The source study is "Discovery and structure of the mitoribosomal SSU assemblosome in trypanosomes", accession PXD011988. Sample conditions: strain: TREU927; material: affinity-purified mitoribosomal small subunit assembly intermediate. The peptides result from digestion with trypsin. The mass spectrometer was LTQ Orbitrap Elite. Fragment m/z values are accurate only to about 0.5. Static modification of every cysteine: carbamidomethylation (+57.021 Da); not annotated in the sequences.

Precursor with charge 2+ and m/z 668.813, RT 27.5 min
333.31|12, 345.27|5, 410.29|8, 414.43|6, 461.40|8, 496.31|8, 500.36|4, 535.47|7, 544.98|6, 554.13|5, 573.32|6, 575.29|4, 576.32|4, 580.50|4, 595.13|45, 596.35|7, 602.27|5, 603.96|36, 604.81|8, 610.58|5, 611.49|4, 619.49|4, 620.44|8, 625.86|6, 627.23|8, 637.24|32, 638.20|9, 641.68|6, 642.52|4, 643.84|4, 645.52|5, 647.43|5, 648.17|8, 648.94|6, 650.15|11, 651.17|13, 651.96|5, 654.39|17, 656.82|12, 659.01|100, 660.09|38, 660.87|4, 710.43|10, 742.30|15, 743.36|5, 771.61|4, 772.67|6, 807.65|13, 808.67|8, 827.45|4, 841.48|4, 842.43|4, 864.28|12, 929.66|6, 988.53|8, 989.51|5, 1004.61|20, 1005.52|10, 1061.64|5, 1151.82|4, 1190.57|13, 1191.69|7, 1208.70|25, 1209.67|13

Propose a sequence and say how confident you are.
KGYYDDVYWK [almost certain]

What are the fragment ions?
595.13 is y4; 1208.70 is y9; 1004.61 is b8; 742.30 is b6; 1190.57 is b9; 1209.67 is y9 iso1; 333.31 is y2; 1005.52 is b8 iso1; 710.43 is y5; 627.23 is b5; 988.53 is y7; 496.31 is y3; 743.36 is b6 iso1; 989.51 is y7 iso1; 841.48 is b7; 576.32 is y8^2

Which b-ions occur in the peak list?
b5, b6, b7, b8 and b9.

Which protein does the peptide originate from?
Small ribosomal subunit protein uS5 C-terminal domain-containing protein (Tb10.70.0530, Q38AX6), residues 341 to 350.